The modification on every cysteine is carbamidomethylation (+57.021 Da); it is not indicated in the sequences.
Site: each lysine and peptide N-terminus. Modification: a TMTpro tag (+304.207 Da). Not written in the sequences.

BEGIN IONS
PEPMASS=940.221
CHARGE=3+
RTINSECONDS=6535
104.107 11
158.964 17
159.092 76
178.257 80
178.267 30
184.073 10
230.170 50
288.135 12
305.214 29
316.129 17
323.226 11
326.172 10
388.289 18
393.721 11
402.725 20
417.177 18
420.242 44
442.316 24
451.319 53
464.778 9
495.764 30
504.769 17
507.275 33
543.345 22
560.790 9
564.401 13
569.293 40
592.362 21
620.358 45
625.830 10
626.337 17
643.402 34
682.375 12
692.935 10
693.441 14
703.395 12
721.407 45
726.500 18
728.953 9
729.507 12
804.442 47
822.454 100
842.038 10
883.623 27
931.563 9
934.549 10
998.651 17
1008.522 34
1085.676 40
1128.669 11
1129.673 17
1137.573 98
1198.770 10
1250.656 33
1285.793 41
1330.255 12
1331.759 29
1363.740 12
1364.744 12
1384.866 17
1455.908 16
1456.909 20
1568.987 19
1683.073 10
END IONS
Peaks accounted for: y1+ at 451.319, y2+ at 883.623, y2++ at 442.316, y3+ at 998.651, y4+ at 1085.676, y4++ at 543.345, y5+ at 1198.770, y6+ at 1285.793, y6++ at 643.402, y7+ at 1384.866, y7++ at 692.935, y8+ at 1455.908, y9+ at 1568.987, b1+ at 420.242, b2+ at 507.275, b3+ at 620.358, b4+ at 721.407, b5+ at 822.454, b6+ at 1008.522, b7+ at 1137.573, b8+ at 1250.656, b9+ at 1363.740, b4-H2O+ at 703.395, b5-H2O+ at 804.442, a3+ at 592.362, precursor-NH3+++ at 934.549, TW internal at 288.135, WE internal at 316.129, TWE internal at 417.177, imm. W at 159.092, tag ion at 305.214, y7++ isotope at 693.441, b9+ isotope at 1364.744, y8+ isotope at 1456.909
Proposed sequence: DSITTWEILAVSLSDKK (prob. 99%)
Modified residues: only the fixed ones
Formula: C109[13C]21H215N23[15N]6O38
Theoretical neutral mass: 2817.6309 Da
Intensity explained: 66%

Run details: This one is from Mus musculus. Sample details: material: heart. Cleavage enzyme: trypsin. MS2 spectra: HCD, acquired on Orbitrap Fusion Lumos.